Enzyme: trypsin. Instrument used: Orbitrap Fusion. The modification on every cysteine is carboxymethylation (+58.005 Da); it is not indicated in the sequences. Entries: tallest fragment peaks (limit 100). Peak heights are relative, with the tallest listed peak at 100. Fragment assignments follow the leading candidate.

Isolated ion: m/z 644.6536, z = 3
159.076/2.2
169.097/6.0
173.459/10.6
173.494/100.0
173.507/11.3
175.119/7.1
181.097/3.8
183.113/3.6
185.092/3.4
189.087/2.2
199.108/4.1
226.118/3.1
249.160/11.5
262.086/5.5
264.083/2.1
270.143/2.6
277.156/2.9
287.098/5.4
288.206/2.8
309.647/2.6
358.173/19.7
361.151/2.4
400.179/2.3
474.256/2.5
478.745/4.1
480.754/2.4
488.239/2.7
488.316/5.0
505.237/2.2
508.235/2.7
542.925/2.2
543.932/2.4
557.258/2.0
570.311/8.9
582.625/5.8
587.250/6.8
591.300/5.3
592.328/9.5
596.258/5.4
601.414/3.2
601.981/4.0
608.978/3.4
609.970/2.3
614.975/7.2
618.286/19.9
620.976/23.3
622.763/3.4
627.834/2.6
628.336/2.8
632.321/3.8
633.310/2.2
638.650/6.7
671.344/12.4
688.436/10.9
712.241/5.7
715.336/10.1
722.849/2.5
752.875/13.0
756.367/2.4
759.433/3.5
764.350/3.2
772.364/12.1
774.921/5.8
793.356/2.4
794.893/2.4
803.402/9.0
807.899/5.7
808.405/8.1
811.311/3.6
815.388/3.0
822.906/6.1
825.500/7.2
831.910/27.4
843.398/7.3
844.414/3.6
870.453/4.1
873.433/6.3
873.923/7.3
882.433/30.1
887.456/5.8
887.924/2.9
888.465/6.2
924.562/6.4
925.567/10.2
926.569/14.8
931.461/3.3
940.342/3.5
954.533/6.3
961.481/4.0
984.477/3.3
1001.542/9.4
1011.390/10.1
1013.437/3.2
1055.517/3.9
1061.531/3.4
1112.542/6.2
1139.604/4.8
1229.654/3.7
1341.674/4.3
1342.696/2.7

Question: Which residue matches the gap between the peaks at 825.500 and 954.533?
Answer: The gap amounts to 129.033; the matching residue is glutamate (E) at residue mass 129.043.

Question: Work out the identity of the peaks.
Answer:
ion	m/z
y1	175.119
y2	288.206
y4	488.316
y5	601.414
y6	688.436
y7	825.500
y8	954.533
y10	1139.604
y10++	570.311
y11++	627.834
y12	1341.674
y12++	671.344
y13++	752.875
y14++	803.402
y15++	831.910
y16++	882.433
y17+++	620.976
b2	169.097
b3	270.143
b12++	622.763
y14-NH3++	794.893
y15-H2O++	822.906
y16-H2O++	873.433
y16-NH3++	873.923
prec-H2O+++	638.650
y11++ 13C	628.336

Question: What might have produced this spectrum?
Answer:
* APTGTYSDGQEHSISLIR - 99%